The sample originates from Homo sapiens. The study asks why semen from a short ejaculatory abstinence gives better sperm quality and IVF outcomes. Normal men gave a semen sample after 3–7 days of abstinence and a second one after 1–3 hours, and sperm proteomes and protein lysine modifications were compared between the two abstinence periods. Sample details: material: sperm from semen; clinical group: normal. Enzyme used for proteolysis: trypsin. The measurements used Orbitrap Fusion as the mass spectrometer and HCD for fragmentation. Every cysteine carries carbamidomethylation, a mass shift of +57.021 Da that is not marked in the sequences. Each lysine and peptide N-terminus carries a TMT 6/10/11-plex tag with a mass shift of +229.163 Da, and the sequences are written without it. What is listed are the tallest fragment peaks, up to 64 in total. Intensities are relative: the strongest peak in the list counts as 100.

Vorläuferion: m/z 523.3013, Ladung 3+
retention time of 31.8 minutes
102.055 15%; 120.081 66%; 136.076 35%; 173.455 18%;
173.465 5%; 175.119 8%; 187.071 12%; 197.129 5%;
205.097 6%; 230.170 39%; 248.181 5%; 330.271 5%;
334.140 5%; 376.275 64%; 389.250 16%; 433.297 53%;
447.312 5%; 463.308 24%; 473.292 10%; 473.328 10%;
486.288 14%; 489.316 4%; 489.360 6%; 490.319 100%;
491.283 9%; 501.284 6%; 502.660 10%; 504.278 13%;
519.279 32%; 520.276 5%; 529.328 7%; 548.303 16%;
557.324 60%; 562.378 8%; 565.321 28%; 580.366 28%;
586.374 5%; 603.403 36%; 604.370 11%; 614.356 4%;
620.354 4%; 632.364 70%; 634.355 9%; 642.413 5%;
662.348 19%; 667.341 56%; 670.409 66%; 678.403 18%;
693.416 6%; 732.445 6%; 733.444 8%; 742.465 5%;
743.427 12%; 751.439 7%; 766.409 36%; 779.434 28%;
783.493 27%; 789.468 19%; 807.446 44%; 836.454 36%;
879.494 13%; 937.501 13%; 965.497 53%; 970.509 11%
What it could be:
#1 MGTLFGELNK (very high)
Modified residues: only the fixed ones
Monoisotopic mass: 1566.8845 Da
Precursor error: -1.6 ppm
Bond coverage: 7 of 9
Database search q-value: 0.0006
From protein: Uncharacterized protein FAM241A (FAM241A, Q8N8J7)
Organism: Homo sapiens
Measured neutral mass: 1566.882 Da
What each peak is:
imm(E) 102.055
imm(F) 120.081
intact tag 230.170
internal-FGE 334.140
y1 376.275
y2-NH3 473.292
y2 490.319
a3 491.283
b3 519.279
y3-NH3 586.374
y3 603.403
a4 604.370
b4-H2O 614.356
b4 632.364
y4 732.445
a5 751.439
b5 779.434
y5 789.468
b6 836.454
a7 937.501
b7 965.497